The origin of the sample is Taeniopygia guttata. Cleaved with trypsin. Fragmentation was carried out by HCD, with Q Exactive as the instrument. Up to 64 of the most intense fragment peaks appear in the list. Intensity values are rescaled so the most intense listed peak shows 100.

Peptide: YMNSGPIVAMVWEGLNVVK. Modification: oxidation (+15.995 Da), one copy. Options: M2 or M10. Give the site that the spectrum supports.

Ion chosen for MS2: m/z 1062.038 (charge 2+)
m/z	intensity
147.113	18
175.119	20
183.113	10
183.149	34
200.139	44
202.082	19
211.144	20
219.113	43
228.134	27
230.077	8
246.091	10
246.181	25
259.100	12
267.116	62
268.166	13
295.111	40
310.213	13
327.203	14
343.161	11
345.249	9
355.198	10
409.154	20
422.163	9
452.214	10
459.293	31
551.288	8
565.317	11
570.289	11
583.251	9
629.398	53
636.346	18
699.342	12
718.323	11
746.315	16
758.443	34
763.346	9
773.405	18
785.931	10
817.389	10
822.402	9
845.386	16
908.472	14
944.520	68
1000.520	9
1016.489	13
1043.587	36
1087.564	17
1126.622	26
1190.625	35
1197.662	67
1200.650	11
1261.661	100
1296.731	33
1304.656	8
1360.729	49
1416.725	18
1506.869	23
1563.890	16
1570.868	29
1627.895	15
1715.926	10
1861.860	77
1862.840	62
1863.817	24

The site that agrees with b2 at 295.111, y11 at 1261.661 and y12 at 1360.729 is M10 and not M2. The position is M10, as in YMNSGPIVAM[+15.9949]VWEGLNVVK.

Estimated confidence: confident
Fragment matches: 147.113 (y1), 183.149 (PI-CO internal), 200.139 (LN-CO internal), 202.082 (NS internal), 211.144 (PI internal), 228.134 (LN internal), 246.091 (MN internal), 246.181 (y2), 267.116 (a2), 268.166 (GPI internal), 295.111 (b2), 310.213 (PIV internal), 327.203 (LNV internal), 345.249 (y3), 355.198 (SGPI internal), 409.154 (b3), 459.293 (y4), 629.398 (y6), 746.315 (b7-NH3), 758.443 (y7), 763.346 (b7), 785.931 (y14(2+)), 845.386 (b8-NH3), 944.520 (y8), 1016.489 (b10-CH4SO), 1043.587 (y9), 1126.622 (y10-CH4SO), 1190.625 (y10), 1197.662 (y11-CH4SO), 1261.661 (y11), 1296.731 (y12-CH4SO), 1360.729 (y12), 1506.869 (y14-CH4SO), 1563.890 (y15-CH4SO), 1570.868 (y14), 1627.895 (y15)